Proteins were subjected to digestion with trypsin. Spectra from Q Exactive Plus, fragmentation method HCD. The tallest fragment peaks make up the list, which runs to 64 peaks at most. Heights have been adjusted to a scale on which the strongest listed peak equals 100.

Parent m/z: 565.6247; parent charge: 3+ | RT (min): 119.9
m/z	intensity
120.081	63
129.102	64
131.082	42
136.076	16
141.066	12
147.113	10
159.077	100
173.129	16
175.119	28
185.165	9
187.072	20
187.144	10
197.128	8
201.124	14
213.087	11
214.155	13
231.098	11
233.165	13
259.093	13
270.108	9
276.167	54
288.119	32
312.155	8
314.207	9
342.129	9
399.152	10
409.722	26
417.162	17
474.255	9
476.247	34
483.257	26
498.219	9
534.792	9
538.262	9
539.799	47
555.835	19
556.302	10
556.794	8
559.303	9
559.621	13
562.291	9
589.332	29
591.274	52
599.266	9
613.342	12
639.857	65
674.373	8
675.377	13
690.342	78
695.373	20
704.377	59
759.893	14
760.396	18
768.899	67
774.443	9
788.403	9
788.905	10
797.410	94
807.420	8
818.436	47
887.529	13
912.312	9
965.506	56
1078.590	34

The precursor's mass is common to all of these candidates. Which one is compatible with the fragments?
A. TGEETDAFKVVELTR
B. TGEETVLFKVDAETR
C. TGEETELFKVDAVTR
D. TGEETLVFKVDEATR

TGEETVLFKVDAETR (B).

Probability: 0.99
Annotation: 159.077 = b2, 797.410 = y14++, 690.342 = y6, 768.899 = y13++, 639.857 = y11++, 120.081 = immonium F, 704.377 = y12++, 965.506 = y8, 276.167 = y2, 591.274 = y5, 818.436 = y7, 539.799 = y9++, 131.082 = a2, 1078.590 = y9, 476.247 = y4, 288.119 = b3, 589.332 = y10++, 175.119 = y1, 409.722 = y7++, 483.257 = y8++, 187.072 = internal-GE, 695.373 = y12-H2O++, 760.396 = y13-H2O++ 13C, 417.162 = b4, 173.129 = internal-TV-CO, 201.124 = internal-TV, 759.893 = y13-H2O++, 259.093 = internal-EE, 559.621 = precursor-H2O+++, 141.066 = b2-H2O, 213.087 = internal-ET-H2O, 231.098 = internal-ET, 399.152 = b4-H2O, 788.905 = y14-H2O++ 13C, 270.108 = b3-H2O, 788.403 = y14-H2O++, 314.207 = internal-TVL, 599.266 = b6-H2O, 474.255 = y8-H2O++